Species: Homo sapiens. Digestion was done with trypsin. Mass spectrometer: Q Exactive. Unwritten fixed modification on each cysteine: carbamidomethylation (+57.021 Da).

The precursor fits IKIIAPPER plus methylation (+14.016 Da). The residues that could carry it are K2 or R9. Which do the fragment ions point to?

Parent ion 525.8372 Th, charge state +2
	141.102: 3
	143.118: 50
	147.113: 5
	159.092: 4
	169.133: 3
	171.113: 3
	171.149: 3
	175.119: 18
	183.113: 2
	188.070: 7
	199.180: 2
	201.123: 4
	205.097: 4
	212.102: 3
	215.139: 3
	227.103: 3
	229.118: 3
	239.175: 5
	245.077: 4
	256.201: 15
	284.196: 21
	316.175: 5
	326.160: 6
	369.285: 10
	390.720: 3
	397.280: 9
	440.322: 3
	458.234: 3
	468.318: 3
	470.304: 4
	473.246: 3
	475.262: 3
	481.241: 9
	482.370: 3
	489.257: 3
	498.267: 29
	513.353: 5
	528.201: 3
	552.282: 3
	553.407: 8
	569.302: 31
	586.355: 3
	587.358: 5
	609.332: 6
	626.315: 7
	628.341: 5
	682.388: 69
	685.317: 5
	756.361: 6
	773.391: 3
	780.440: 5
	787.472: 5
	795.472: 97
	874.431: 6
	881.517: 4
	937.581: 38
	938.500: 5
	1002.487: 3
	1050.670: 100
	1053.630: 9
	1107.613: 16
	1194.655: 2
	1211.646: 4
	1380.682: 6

It sits on K2: IK(+14.02)IIAPPER. Ion evidence (y5 at 569.302, y6 at 682.388 and y7 at 795.472) fits K2, not R9.

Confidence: fairly confident, 90%
Marked peaks:
y1: 175.119
y4: 498.267
y5: 569.302
y6: 682.388
y7: 795.472
y8: 937.581
b2: 256.201
b3: 369.285
b4: 482.370
b5: 553.407
y4-NH3: 481.241
y5-NH3: 552.282
b2-NH3: 239.175
prec: 1050.670
internal-PE: 227.103
internal-K(+14.02)IIA: 440.322